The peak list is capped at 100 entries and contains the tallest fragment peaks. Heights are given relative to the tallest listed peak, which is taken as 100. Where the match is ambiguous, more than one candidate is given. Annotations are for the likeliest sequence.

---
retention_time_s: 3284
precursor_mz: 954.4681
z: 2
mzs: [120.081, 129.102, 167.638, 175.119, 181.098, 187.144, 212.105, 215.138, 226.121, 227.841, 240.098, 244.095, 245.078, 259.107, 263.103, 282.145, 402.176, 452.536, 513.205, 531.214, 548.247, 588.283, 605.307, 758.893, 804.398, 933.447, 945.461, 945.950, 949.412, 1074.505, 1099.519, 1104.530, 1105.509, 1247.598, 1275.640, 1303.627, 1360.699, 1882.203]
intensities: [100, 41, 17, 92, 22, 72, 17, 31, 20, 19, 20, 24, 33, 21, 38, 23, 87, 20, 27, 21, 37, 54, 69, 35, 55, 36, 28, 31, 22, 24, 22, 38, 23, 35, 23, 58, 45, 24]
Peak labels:
Imm-F 120.081
y1 175.119
y5 605.307
b11 1303.627
y7 804.398
b10 2+ 588.283
y12 1360.699
b9 1104.530
int FD 263.103
b4 548.247
y8 933.447
y11 1247.598
y13 2+ 758.893
precursor-NH3 2+ 945.950
precursor-H2O 2+ 945.461
b4-NH3 531.214
b2-H2O 259.107
Proposed peptide: [Acetyl]-SFDRLNSLEAQPTTMR
Confidence: very strong, 99%
Modifications: acetylation on the N-terminus
Calculated mass: 1906.9207 Da
Precursor error: +0.5 ppm
Intensity explained: 57%
Cleavages seen: 8 of 15
Stretches of unproven order: S1-D3, N6-L8, P12-M15

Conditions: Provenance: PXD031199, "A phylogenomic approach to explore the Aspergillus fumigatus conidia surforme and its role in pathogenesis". Experimental condition: material: conidial surface peptides (trypsin shaving); medium: potato dextrose agar. Cleaved with trypsin. Data were collected on Q Exactive HF.